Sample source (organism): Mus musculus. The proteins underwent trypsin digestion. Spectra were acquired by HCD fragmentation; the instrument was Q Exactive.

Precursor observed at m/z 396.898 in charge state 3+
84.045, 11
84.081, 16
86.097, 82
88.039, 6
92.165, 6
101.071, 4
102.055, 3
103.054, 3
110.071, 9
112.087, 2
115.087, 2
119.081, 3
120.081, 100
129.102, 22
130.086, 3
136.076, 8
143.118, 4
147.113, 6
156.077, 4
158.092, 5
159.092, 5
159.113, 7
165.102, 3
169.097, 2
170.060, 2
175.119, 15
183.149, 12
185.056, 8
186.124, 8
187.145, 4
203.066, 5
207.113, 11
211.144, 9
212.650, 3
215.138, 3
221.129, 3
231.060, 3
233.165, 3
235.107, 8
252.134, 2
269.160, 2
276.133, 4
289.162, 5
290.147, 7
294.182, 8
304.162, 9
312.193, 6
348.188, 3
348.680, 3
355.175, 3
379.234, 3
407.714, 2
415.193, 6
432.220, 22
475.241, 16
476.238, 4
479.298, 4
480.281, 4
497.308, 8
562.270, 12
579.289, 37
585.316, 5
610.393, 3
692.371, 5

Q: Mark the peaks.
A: 175.12 y1 | 304.16 y2 | 432.22 y3 | 579.29 y4 | 290.15 y4 2+ | 692.37 y5 | 186.12 b2 | 497.31 b5 | 610.39 b6 | 379.23 b7 2+ | 158.09 y1-NH3 | 415.19 y3-NH3 | 169.10 b2-NH3 | 479.30 b5-H2O | 480.28 b5-NH3 | 183.15 PI-CO internal | 187.15 IT-CO internal | 211.14 PI internal | 215.14 IT internal | 276.13 FQ internal | 294.18 PIT-H2O internal | 312.19 PIT internal | 84.05 immonium E-H2O | 84.08 immonium K-NH3 | 86.10 immonium L/I | 101.07 immonium Q | 102.06 immonium E | 112.09 immonium R-NH3 | 120.08 immonium F

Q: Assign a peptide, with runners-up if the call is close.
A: GKPITIFQER
How sure: very high, 98%

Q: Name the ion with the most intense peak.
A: mz=120.081; ion=immonium F; description=the immonium ion of phenylalanine

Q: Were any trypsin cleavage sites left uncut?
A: The peptide contains none.